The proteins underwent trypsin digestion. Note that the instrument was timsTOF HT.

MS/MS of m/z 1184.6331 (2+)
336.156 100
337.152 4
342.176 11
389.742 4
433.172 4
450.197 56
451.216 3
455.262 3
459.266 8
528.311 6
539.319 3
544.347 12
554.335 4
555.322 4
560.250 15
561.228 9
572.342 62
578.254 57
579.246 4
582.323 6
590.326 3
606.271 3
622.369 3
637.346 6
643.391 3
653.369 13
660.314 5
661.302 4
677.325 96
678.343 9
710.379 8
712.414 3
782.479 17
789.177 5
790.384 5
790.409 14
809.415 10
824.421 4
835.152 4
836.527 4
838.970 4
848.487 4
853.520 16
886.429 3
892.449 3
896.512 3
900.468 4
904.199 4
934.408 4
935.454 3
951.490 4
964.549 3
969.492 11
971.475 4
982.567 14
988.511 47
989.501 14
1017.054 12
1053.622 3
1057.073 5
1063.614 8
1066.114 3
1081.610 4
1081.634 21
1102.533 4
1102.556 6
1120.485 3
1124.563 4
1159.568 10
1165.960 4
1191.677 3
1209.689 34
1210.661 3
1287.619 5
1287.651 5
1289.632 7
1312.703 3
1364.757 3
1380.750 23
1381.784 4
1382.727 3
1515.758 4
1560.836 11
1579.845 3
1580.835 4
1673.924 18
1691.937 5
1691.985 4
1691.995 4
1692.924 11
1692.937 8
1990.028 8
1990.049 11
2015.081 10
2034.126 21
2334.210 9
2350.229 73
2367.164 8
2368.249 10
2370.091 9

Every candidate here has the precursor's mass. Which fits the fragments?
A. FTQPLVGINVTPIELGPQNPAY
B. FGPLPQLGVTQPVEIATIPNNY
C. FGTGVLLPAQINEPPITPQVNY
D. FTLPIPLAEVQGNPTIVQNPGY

D
Totals of matched b and y ions: 0 for A, 0 for B, 0 for C and 19 for D.

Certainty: 99%
What each peak is: y3 = 336.156; y4 = 450.197; y5 = 578.254; y6 = 677.325; y7 = 790.409; y9 = 988.511; y10 = 1102.556; y11 = 1159.568; y12 = 1287.619; y14 = 1515.758; b4 = 459.266; b5 = 572.342; b7 = 782.479; b8 = 853.520; b9 = 982.567; b10 = 1081.634; b11 = 1209.689; b13 = 1380.750; b16 = 1691.937; y4-NH3 = 433.172; y5-NH3 = 561.228; y9-NH3 = 971.475; y19-NH3 = 1990.028; b5-H2O = 554.335; b9-H2O = 964.549; b10-H2O = 1063.614; b11-H2O = 1191.677; b15-H2O = 1560.836; b16-H2O = 1673.924; b19-H2O = 2015.081; a5 = 544.347; prec = 2368.249; int. VQN = 342.176; int. IVQN = 455.262; int. PTIVQ = 539.319